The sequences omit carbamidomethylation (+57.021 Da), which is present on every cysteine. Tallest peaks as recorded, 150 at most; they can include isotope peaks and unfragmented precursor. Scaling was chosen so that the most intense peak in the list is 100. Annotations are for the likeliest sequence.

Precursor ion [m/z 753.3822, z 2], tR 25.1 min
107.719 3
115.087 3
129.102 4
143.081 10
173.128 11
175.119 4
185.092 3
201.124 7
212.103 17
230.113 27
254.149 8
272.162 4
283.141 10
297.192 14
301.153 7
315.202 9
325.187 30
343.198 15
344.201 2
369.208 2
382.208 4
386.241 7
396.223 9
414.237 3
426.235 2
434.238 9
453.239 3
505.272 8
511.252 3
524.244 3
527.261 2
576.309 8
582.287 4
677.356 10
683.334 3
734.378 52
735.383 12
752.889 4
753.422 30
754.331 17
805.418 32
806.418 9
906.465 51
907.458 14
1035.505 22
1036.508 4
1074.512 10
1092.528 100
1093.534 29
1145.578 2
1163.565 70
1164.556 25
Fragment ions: 175.119 y1 +R, 434.238 y4 +SAT, 505.272 y5 +A, 576.309 y6 +A, 677.356 y7 +T, 734.378 y8 +G, 805.418 y9 +A, 906.465 y10 +T, 1035.505 y11 +E, 1092.528 y12 +G, 1163.565 y13 +A, 582.287 y13++, 143.081 b2 +AA, 230.113 b3 +S, 343.198 b4 +I, 414.237 b5 +A, 1074.512 y12-H2O, 212.103 b3-H2O, 325.187 b4-H2O, 396.223 b5-H2O, 683.334 b8-H2O, 115.087 a2, 315.202 a4, 386.241 a5, 173.128 internal SI-CO, 201.124 internal SI, 254.149 internal ASI-H2O, 272.162 internal ASI, 301.153 internal AGTA, 344.201 b4 isotope, 735.383 y8 isotope, 806.418 y9 isotope, 1036.508 y11 isotope, 1093.534 y12 isotope
Candidate: AASIAGETAGTAASATR (prob. 0.99)
Modifications: none; Elemental formula: C60H104N20O25; Monoisotopic mass: 1504.7481 Da; Precursor mass error: +1.1 ppm; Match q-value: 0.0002

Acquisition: Taxonomy: Frankia alni. Pellets lysed in LDS buffer with bead-beating, short SDS-PAGE, single-band in-gel reduction, iodoacetamide alkylation and trypsin digestion. NanoLC C18 60 min gradient on a Q Exactive HF, Top20 data-dependent acquisition, spectral counting. Recorded for this sample: strain: ACN14a. Protein digestion was performed with trypsin. Run on Q Exactive HF.